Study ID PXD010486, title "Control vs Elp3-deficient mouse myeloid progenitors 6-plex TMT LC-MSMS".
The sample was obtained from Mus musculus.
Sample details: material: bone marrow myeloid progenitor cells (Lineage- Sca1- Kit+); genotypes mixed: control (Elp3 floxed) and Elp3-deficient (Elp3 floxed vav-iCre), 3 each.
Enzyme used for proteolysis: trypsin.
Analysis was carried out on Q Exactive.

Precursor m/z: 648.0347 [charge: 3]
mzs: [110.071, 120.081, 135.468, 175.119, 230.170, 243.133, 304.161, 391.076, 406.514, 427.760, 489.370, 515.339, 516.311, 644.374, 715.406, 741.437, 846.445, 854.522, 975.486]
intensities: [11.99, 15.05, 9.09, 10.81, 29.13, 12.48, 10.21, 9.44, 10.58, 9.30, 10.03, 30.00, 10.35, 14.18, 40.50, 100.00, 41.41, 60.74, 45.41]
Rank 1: [TMT6plex]-LATPELLEMAQVLER
Est. probability: 99%
Elemental formula: C83[13C]4H149N20[15N]O26S
Calculated monoisotopic mass: 1941.0808 Da
Precursor error: +0.8 ppm
Bond coverage: 10 of 14
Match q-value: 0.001
Protein's organism: Mus musculus
Observed mass: 1941.082 Da
Residues the ladder does not order: L1-T3, P4-E5, V12-L13
Explained peaks:
y1: 175.119
whole tag: 230.170
internal-EL: 243.133
y2: 304.161
b3: 515.339
y4: 516.311
y5: 644.374
y6: 715.406
b5: 741.437
y7: 846.445
b6: 854.522
y8: 975.486